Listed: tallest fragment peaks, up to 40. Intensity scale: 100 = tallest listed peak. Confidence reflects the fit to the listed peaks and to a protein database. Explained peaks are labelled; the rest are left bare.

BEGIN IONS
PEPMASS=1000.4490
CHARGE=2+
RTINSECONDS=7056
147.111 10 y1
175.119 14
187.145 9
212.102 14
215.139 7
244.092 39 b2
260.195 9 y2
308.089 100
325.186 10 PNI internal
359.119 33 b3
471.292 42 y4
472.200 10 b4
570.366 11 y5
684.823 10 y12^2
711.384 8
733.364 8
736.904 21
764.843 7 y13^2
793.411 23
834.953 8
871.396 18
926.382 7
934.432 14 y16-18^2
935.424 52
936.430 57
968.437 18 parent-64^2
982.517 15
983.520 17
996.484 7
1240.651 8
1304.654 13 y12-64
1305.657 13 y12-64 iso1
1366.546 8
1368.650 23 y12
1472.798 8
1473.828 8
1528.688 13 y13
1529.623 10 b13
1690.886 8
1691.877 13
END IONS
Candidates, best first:
* NEDIC(cam)PSTHNM(ox)DVPNIK (prob. 0.99)
Formula: C81H130N24O31S2
Precursor error: +3.0 ppm
Explained intensity: 39%
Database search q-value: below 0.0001
Protein: Eukaryotic translation initiation factor 5A-2 isoform X1 (eif5a2, A0AC58GMW1)
Observed mass: 1998.883 Da
Residues whose order the peaks leave open: N1-E2, P6-D12, P14-N15

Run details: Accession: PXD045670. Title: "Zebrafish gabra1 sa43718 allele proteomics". Biological source: Danio rerio. The sample: material: whole brain homogenate. Proteolysis: trypsin. The mass spectrometer used for acquisition was Q Exactive.